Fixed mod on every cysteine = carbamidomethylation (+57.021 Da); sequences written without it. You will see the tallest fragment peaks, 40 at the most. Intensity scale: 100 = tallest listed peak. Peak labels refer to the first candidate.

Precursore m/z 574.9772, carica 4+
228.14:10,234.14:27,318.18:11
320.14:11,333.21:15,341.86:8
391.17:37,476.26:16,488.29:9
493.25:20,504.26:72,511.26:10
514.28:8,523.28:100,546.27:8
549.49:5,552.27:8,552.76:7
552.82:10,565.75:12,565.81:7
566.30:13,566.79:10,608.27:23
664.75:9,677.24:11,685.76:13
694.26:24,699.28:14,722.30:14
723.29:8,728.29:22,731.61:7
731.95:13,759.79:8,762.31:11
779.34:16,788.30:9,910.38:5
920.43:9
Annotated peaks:
y2 +SK: 234.14
y3 +V: 333.21
y4 +C: 493.25
y5 +D: 608.27
y7 +GN: 779.34
y8 +M: 910.38
y17+++: 699.28
y18+++ +S: 728.29
b11++: 694.26
b12++ +M: 759.79
b13++ +G: 788.30
y7-NH3: 762.31
b11-NH3++: 685.76
Sequence: NSDRNM[Oxidation]EEHEEMGNDCVSK
Probability: 0.99
Other contenders: none close
Mods: oxidation on M6; Chemical formula: C86H137N29O39S3; Calculated monoisotopic mass: 2295.8791 Da; Bonds covered: 9 of 18; Taxon: Homo sapiens; Residues the ladder does not order: D3-E11, S18-K19

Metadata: The sample derives from Homo sapiens. The sample: strain: U2OS; treatment: hydroxyurea; time: 24 h; extract: His10-SUMO-2 conjugate purification (denaturing). Proteins were cut into peptides with trypsin. For these spectra the fragmentation method was HCD.